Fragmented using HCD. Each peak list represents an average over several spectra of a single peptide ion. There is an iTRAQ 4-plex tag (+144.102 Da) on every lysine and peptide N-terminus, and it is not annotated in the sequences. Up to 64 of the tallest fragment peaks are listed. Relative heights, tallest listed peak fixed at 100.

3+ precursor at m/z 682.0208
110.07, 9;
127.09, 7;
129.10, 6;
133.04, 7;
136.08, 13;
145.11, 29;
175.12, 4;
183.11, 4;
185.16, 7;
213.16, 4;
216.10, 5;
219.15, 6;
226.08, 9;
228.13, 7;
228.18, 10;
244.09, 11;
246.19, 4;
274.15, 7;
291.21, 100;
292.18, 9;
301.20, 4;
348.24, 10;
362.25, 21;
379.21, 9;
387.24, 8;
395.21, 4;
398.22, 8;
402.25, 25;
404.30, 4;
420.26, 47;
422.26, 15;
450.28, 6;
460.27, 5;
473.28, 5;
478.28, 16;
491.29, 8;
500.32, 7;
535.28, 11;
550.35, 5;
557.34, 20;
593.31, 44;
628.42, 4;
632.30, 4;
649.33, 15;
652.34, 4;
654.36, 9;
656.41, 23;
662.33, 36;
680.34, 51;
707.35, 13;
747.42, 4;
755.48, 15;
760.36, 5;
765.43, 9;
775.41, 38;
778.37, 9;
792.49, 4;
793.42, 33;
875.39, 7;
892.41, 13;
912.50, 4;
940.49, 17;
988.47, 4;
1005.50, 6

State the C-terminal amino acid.
Lysine, i.e. K.

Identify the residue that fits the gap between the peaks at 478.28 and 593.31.
The peaks are 115.03 apart, matching aspartate (D) with residue mass 115.03.

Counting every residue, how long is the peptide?
15 residues long.

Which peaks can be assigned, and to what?
291.21 = y1; 420.26 = y2; 535.28 = y3; 649.33 = y4; 778.37 = y5; 892.41 = y6; 1005.50 = y7; 292.18 = b1; 379.21 = b2; 478.28 = b3; 593.31 = b4; 680.34 = b5; 793.42 = b6; 940.49 = b7; 402.25 = y2-18; 632.30 = y4-17; 760.36 = y5-18; 875.39 = y6-17; 988.47 = y7-17; 460.27 = b3-18; 662.33 = b5-18; 775.41 = b6-18; 450.28 = a3; 652.34 = a5; 765.43 = a6; 912.50 = a7; 185.16 = int. VL-28; 213.16 = int. VL; 216.10 = int. NE-28; 226.08 = int. NE-18; 228.13 = int. LN; 244.09 = int. NE; 145.11 = tag ion

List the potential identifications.
FSVDSLFVLNENDEK - secure